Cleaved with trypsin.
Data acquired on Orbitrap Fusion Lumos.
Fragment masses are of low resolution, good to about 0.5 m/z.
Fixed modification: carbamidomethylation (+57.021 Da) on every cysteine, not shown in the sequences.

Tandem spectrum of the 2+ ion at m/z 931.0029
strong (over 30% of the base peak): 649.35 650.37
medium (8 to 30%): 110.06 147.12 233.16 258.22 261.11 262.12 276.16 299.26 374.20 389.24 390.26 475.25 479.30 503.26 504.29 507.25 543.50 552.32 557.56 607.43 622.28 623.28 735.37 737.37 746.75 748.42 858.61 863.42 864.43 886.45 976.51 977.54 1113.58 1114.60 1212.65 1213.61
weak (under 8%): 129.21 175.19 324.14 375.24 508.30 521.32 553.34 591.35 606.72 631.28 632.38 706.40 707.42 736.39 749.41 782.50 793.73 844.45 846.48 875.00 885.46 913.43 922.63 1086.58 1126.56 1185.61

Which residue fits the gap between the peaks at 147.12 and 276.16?
The residue mass of glutamate (E) is 129.04, which matches the gap of 129.04.

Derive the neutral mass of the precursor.
1859.991 Da, from (m/z − 1.00728) × 2.

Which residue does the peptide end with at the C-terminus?
K, that is, lysine.

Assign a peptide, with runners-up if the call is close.
IGQAHDIQIHVPYLEK
How sure: 0.99

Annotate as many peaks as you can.
110.06 imm. H | 129.21 y1-H2O | 147.12 y1 | 258.22 y2-H2O | 276.16 y2 | 299.26 b3 | 389.24 y3 | 479.30 a5 | 507.25 b5 | 552.32 y4 | 622.28 b6 | 631.28 y5-H2O | 632.38 y5-NH3 | 649.35 y5 | 650.37 y5 M+1 | 735.37 b7 | 736.39 b7 M+1 | 737.37 y12-H2O^2 or b13^2 | 748.42 y6 | 749.41 y6 M+1 | 863.42 b8 | 885.46 y7 | 976.51 b9 | 1113.58 b10 | 1126.56 y9 | 1212.65 b11

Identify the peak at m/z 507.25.
At m/z 507.25 the ion is b5, which denotes the first 5 residues (IGQAH), charge 1+.

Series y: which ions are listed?
y1, y2, y3, y4, y5, y6, y7 and y9.